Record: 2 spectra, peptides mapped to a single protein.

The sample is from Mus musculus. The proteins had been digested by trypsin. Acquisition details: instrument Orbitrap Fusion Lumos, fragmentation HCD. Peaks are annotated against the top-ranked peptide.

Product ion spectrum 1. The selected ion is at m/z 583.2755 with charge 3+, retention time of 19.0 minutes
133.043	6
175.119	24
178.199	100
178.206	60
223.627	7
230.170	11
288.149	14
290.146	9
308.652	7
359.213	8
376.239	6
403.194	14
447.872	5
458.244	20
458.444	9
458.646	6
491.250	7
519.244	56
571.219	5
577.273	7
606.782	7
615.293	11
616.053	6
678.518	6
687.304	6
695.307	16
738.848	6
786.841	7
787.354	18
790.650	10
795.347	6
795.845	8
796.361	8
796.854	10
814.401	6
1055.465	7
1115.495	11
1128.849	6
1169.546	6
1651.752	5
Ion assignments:
133.043 immonium C(cam)
175.119 y1
223.627 y3(2+)
230.170 intact tag
288.149 y4(2+)
290.146 y2
359.213 b1
403.194 y6(2+)
491.250 a2
519.244 b2
577.273 precursor-H2O(3+)
606.782 y10-NH3(2+)
615.293 y10(2+)
687.304 y5-NH3
695.307 y11(2+)
787.354 b11(2+)
814.401 b5
1115.495 y9-NH3
Candidate peptides:
* (tmt)-EC(cam)PPTETEERN(deam)R (very strong)

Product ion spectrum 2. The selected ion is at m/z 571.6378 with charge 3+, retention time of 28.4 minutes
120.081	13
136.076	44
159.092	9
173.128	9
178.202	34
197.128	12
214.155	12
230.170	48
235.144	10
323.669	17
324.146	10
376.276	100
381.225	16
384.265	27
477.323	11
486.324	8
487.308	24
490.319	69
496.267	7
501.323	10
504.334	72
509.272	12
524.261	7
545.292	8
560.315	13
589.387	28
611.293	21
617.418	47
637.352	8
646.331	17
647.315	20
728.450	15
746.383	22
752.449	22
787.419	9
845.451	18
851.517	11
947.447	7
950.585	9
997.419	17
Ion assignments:
159.092 immonium W
173.128 a2
230.170 intact tag
376.276 y1
486.324 y2-H2O
487.308 y2-NH3
496.267 a4
504.334 y2
524.261 b4
611.293 b5
617.418 y3
997.419 b8
Candidate peptides:
* VTWHSPC(cam)EVLQK(tmt) (very strong)

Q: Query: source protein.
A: Malonyl-CoA decarboxylase, mitochondrial (Mlycd, Q99J39).

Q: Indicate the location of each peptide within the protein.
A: VTWHSPCEVLQK (199-210), ECPPTETEERNR (270-281).

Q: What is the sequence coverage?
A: The protein has 492 residues and they cover 24 of them (5%).